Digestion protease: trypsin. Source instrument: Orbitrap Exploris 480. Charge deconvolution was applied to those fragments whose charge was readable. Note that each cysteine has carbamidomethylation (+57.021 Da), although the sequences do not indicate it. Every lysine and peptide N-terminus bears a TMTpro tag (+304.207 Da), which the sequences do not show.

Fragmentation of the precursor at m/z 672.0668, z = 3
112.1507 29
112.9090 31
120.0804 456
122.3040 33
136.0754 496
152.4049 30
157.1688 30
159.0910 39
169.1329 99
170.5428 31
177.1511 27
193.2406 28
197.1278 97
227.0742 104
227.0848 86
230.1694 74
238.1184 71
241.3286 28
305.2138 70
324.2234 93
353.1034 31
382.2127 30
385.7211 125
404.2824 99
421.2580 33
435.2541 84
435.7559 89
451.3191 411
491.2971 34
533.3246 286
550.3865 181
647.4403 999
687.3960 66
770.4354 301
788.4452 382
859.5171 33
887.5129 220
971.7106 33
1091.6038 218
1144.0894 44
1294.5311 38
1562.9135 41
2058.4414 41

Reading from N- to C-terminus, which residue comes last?
Lysine (K)

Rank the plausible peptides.
* VEPGTVFGYLPVK (99%)

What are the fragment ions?
451.3191 -> y1 | 550.3865 -> y2 | 647.4403 -> y3 | 324.2234 -> y3++ | 404.2824 -> b1 | 533.3246 -> b2 | 687.3960 -> b4 | 788.4452 -> b5 | 887.5129 -> b6 | 1091.6038 -> b8 | 770.4354 -> b5-H2O | 859.5171 -> a6 | 169.1329 -> PV-CO internal | 197.1278 -> PV internal | 120.0804 -> imm(F) | 136.0754 -> imm(Y) | 305.2138 -> intact tag